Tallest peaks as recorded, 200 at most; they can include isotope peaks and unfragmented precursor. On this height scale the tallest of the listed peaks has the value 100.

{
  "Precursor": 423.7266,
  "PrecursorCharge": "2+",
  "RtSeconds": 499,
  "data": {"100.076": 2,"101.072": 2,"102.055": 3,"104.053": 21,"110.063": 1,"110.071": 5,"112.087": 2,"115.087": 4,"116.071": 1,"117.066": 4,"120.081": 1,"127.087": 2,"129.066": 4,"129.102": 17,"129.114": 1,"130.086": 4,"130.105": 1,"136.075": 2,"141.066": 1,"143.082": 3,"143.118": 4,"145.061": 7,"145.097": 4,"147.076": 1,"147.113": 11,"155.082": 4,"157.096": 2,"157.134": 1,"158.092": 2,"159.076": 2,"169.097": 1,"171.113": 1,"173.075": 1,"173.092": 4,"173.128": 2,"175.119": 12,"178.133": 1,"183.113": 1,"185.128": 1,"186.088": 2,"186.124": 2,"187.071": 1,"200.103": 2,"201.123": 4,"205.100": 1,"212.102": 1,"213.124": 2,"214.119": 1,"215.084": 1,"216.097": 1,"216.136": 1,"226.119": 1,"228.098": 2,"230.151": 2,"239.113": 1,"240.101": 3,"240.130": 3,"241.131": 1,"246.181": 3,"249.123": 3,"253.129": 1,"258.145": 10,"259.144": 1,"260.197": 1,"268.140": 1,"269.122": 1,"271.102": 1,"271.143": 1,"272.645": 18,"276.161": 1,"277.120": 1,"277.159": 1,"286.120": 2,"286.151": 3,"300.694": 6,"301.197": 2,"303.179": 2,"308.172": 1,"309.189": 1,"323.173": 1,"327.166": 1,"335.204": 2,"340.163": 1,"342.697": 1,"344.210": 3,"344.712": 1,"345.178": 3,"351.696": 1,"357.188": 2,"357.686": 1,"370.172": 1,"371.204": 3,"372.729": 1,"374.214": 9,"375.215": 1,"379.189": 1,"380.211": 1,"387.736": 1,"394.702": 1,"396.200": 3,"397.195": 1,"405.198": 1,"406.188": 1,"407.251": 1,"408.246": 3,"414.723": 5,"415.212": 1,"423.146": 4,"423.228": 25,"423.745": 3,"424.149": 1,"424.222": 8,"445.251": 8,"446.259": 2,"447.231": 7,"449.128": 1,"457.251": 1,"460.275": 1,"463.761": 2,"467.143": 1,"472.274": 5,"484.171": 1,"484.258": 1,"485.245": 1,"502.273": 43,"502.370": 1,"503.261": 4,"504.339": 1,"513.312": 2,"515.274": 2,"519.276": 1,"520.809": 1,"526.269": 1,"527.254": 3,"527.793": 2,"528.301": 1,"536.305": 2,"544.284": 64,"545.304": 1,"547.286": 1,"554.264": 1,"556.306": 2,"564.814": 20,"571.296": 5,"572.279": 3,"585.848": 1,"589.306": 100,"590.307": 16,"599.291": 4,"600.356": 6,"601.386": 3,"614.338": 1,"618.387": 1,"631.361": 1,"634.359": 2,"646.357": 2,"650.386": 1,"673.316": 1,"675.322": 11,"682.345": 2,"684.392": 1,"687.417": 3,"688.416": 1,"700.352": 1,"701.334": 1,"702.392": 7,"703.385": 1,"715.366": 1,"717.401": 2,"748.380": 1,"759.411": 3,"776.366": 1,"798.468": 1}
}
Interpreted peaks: 175.119 = y_1 | 303.179 = y_2 | 374.214 = y_3 | 445.251 = y_4 | 502.273 = y_5 | 589.306 = y_6 | 702.392 = y_7 | 351.696 = y_7^2+ | 759.411 = y_8 | 380.211 = y_8^2+ | 145.061 = b_2 | 258.145 = b_3 | 345.178 = b_4 | 158.092 = y_1-NH3 | 286.151 = y_2-NH3 | 357.188 = y_3-NH3 | 485.245 = y_5-NH3 | 571.296 = y_6-H2O | 572.279 = y_6-NH3 | 342.697 = y_7-H2O^2+ | 371.204 = y_8-H2O^2+ | 327.166 = b_4-H2O | 117.066 = a_2 | 230.151 = a_3 | 414.723 = precursor-H2O^2+ | 415.212 = precursor-NH3^2+ | 115.087 = internal AA-CO | 129.066 = internal GA | 143.082 = internal AA | 143.118 = internal GL-CO | 171.113 = internal GL | 173.128 = internal LS-CO | 183.113 = internal LS-H2O | 200.103 = internal AQ | 201.123 = internal LS | 216.097 = internal SGA | 101.072 = imm. Q | 112.087 = imm. R-NH3 | 129.114 = imm. R | 375.215 = y_3 iso1 | 590.307 = y_6 iso1
Candidate peptides:
1. SGLSGAAQR 0.99
Modifications: none | Chemical formula: C33H59N13O13 | Cleavages seen: 8 of 8 | Protein: Fibronectin type-III domain-containing protein (Amuc_1593, B2ULM6) | Organism: Akkermansia muciniphila | Precursor neutral mass: 845.439 Da | Stretches of unproven order: none

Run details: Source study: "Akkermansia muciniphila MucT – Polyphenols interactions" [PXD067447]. The sample was sourced from Akkermansia muciniphila ATCC BAA-835. Experimental condition: strain: MucT (ATCC BAA-835); material: cells; medium: basal medium; treatment: vehicle control; time: 12 h. The sample was digested using trypsin. Spectra were acquired by HCD fragmentation; the instrument was Orbitrap Exploris 480.